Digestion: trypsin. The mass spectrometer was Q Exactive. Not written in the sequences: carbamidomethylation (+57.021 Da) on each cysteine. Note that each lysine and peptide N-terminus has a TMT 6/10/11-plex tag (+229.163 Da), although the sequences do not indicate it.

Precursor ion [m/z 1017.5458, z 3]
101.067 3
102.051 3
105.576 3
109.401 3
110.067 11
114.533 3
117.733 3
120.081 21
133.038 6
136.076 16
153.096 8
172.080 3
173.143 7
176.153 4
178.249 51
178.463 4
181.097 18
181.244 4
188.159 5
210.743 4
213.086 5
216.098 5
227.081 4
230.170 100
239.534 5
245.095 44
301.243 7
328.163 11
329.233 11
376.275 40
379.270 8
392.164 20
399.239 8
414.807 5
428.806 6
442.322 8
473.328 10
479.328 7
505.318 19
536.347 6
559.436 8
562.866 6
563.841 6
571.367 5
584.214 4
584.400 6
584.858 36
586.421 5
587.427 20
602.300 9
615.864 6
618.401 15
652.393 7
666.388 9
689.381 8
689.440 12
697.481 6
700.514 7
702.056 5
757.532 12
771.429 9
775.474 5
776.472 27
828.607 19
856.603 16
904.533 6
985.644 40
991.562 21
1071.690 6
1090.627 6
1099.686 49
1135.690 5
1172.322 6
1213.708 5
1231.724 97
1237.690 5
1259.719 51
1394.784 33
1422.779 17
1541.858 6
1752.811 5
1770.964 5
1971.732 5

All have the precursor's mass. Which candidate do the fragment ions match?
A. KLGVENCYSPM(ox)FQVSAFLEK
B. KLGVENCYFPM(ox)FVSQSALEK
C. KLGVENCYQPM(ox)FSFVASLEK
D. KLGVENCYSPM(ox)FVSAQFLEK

B

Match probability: 0.99
Annotation:
120.081: immonium F
136.076: immonium Y
230.170: intact tag
376.275: y1
379.270: b3 2+
392.164: int. FPM(ox)
428.806: b4 2+
505.318: y2
559.436: a1
587.427: b1
618.401: y3
689.440: y4
700.514: b2
757.532: b3
776.472: y5
828.607: a4
856.603: b4
904.533: y6
985.644: b5
991.562: y7
1071.690: a6
1090.627: y8
1099.686: b6
1231.724: a7
1237.690: y9
1259.719: b7
1394.784: a8
1422.779: b8